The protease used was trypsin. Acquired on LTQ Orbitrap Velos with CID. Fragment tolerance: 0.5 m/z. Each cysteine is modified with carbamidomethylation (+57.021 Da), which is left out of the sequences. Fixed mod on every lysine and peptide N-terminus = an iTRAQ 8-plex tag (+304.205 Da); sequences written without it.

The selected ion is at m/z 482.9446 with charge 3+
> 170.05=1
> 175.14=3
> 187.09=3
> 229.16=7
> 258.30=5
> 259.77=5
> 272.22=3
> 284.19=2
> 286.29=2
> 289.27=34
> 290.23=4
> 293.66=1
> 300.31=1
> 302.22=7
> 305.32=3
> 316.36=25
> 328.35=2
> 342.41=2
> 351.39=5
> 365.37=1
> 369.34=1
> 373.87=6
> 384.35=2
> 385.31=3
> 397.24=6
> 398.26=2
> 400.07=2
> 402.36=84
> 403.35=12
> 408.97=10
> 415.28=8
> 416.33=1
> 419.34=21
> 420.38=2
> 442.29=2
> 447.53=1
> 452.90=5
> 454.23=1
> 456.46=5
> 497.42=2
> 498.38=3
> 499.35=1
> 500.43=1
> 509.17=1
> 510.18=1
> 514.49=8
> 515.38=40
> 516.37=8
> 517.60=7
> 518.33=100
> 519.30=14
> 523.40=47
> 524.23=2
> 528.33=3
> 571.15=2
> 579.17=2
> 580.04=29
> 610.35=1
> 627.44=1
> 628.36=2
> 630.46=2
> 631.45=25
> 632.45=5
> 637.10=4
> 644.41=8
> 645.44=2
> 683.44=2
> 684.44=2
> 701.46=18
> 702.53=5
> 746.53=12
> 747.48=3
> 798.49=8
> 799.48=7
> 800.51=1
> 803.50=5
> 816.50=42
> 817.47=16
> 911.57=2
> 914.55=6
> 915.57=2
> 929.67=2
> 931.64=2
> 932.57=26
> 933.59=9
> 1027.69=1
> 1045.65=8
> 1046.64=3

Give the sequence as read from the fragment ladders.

Precursor (3+) at m/z 482.9446: neutral mass 1445.812 Da.

The y ladder begins at 19.018 (water plus a proton) and is read from the C-terminus:
y1 175.14: +156.12 = R
y2 289.27: +114.13 = N
y3 402.36: +113.09 = L/I
y4 515.38: +113.02 = L/I
y5 644.41: +129.03 = E
y6 701.46: +57.05 = G
y7 816.50: +115.04 = D
Delta (MH+ - last y): 630.32 = perhaps Y + Y, after taking off the terminal +304.21

The b series goes from the N-terminus, and its starting value is a proton (1.007):
b1 419.34: +418.33 = N with the terminal +304.21
b2 518.33: +98.99 = V
b3 631.45: +113.12 = L/I
b4 746.53: +115.08 = D
b5 803.50: +56.97 = G
b6 932.57: +129.07 = E
b7 1045.65: +113.08 = L/I
Step from the last b ion to MH+ less water: 383.16 = unidentified residues

The peptide assignment is NVLDGELLNR, for which the calculated mass is 1445.814 Da. The mass differences alone cannot distinguish L from I.

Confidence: 0.99
Peak annotations: 518.33 b2; 402.36 y3; 523.40 b7^2+; 816.50 y7; 515.38 y4; 289.27 y2; 580.04 b8^2+; 932.57 b6; 316.36 b3^2+; 631.45 b3; 419.34 b1; 701.46 y6; 817.47 y7 isotope; 519.30 b2 isotope; 746.53 b4; 403.35 y3 isotope; 408.97 y7^2+; 933.59 b6 isotope; 516.37 y4 isotope; 1045.65 b7; 798.49 y7-H2O; 644.41 y5; 914.55 b6-H2O; 632.45 b3 isotope; 702.53 y6 isotope; 803.50 b5; 258.30 y4^2+; 351.39 y6^2+; 637.10 b9^2+; 272.22 y2-NH3; 1046.64 b7 isotope; 747.48 b4 isotope; 385.31 y3-NH3; 498.38 y4-NH3; 175.14 y1; 684.44 y6-NH3; 420.38 b1 isotope; 645.44 y5 isotope; 499.35 y4-NH3 isotope